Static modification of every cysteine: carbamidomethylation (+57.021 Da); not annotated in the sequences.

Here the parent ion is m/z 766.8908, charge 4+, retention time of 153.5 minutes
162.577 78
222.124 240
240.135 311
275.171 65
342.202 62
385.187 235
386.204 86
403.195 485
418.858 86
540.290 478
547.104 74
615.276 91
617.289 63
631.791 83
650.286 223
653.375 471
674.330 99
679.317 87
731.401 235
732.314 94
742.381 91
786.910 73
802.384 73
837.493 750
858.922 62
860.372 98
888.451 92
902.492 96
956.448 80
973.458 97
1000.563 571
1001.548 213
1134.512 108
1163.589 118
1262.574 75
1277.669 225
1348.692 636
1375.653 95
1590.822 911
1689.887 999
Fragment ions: 275.171 y2 +QK | 540.290 y4 +HQ | 653.375 y5 +L | 837.493 y7 +AL | 1000.563 y8 +Y | 1277.669 y10 +NY | 1348.692 y11 +A | 731.401 y12++ +L | 1590.822 y13 +E | 1689.887 y14 +V | 240.135 b2 +(-17.03)-QK | 403.195 b3 +Y | 615.276 b5 +PD | 1134.512 b9 | 1262.574 b10 +Q | 631.791 b10++ | 1375.653 b11 +L | 802.384 b13++ +VE | 858.922 b14++ +L | 386.204 y3-NH3 | 786.910 y13-H2O++ | 222.124 b2-H2O | 385.187 b3-H2O | 679.317 b11-H2O++ | 342.202 LVE internal | 617.289 PDKEF internal
Peptide: (-17.03)-QKYPDKEFDQLVELANYYALLHQQK
Certainty: 0.99
Modifications: cyclisation to pyroglutamate on the N-terminus | Formula: C142H210N34O42 | Theoretical neutral mass: 3063.5342 Da | Observed mass: 3063.534 Da | Residues the ladder does not order: Q1-K2, P4-D5, K6-D9, N16-Y17, A19-L20, H22-Q23, Q24-K25

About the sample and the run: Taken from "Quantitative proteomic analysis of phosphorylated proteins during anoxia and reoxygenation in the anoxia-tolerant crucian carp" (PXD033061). The sample is from Carassius carassius. Sample conditions: material: brain; extract: phosphopeptides (TiO2 enrichment). Digested with trypsin. The spectra were recorded on Q Exactive.